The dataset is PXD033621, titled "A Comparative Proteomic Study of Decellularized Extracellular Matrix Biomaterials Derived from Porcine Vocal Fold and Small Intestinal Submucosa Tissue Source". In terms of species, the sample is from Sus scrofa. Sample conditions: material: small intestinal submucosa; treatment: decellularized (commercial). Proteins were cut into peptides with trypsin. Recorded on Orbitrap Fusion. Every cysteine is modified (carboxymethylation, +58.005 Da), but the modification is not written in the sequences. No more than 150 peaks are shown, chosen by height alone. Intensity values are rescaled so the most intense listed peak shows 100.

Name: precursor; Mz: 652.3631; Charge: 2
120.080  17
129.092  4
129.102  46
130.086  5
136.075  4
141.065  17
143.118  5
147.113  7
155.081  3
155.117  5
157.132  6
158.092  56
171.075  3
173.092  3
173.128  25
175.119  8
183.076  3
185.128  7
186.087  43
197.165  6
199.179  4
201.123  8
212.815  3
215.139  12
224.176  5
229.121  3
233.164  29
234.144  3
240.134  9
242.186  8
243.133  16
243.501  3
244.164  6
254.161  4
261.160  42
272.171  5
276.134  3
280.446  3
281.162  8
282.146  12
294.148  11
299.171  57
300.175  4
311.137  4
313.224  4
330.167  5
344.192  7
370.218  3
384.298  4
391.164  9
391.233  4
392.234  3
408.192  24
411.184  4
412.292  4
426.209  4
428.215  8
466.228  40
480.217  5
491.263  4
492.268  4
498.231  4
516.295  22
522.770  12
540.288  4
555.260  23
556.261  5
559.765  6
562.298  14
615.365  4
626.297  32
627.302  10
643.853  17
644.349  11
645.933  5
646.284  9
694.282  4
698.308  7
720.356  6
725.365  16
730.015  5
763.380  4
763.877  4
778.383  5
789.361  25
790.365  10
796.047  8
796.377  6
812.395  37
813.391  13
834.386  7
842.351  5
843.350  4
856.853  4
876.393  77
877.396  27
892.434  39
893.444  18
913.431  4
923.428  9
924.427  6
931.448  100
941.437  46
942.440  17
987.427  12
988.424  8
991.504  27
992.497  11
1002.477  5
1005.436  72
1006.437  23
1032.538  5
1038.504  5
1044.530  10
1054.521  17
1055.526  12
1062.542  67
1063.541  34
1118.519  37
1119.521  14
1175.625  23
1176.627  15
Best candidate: KLAVNM[Dioxidation]VPFPR (90%)
Mods: dioxidation on M6; Calculated mass: 1302.7118 Da; Precursor mass error: -0.1 ppm; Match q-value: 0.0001; Order not shown by the fragments: N5-M6, P8-F9
Explained peaks: 120.080: imm F, 158.092: y1-NH3+, 175.119: y1+, 224.176: b2-H2O+, 242.186: b2+, 254.161: y2-H2O+, 272.171: y2+, 313.224: b3+, 384.298: a4+, 412.292: b4+, 516.295: y4+, 615.365: y5+, 643.853: parent-NH3++, 644.349: parent-NH3++ isotope, 892.434: y7+, 893.444: y7+ isotope, 991.504: y8+, 1062.542: y9+, 1063.541: y9+ isotope, 1175.625: y10+, 1176.627: y10+ isotope